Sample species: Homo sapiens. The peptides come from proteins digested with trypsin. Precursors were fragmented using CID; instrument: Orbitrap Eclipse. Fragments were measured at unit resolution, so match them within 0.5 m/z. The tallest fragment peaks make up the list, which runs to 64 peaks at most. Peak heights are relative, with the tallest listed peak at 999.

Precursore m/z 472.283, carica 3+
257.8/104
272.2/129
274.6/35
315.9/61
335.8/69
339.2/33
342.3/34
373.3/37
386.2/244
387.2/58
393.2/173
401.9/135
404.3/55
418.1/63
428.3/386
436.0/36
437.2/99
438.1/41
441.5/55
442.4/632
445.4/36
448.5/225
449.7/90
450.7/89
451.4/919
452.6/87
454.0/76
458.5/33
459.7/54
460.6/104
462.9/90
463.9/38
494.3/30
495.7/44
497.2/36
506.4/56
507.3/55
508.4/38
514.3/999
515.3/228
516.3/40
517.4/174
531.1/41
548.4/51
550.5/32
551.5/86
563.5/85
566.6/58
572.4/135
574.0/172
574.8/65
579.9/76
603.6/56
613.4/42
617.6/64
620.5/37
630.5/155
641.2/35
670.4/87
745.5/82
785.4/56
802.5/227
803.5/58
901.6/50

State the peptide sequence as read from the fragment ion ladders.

Precursor: m/z 472.283; charge: 3+; neutral mass: 1413.827 Da.

y-ion ladder, read starting at the C-terminus, from H2O plus a proton (19.018):
y2 272.2: +253.2 = tentatively P + R, order unknown
y3 386.2: +114.0 = N
y4 514.3: +128.1 = Q
y5 613.4: +99.1 = V
y6 670.4: +57.0 = G
y7 785.4: +115.0 = D
How far from the last y ion to MH+? 629.4 = residues not identified by this step

b ions in order from the N-terminus, measured from a proton (1.007):
b1 404.3: +403.3 = V with the terminal +304.21
b2 517.4: +113.1 = L/I
b3 630.5: +113.1 = L/I
b4 745.5: +115.0 = D
b5 802.5: +57.0 = G
b6 901.6: +99.1 = V

Partial sequence: [+304.2071]-VLLDGVQN{253.2}. Mass does not tell L from I, so L stands for either.

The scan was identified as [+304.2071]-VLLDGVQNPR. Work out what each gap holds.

- PR: calculated 253.154, observed 253.2
Whole peptide: calculated 1413.826 Da, measured 1413.827.

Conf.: 0.99
Explained peaks: 257.8 -> y4++ | 272.2 -> y2 | 335.8 -> y6++ | 386.2 -> y3 | 387.2 -> y3 M+1 | 393.2 -> y7++ | 401.9 -> b5++ | 404.3 -> b1 | 442.4 -> b6-H2O++ | 451.4 -> b6++ | 514.3 -> y4 | 517.4 -> b2 | 563.5 -> b8-H2O++ | 572.4 -> b8++ | 613.4 -> y5 | 630.5 -> b3 | 670.4 -> y6 | 745.5 -> b4 | 785.4 -> y7 | 802.5 -> b5 | 803.5 -> b5 M+1 | 901.6 -> b6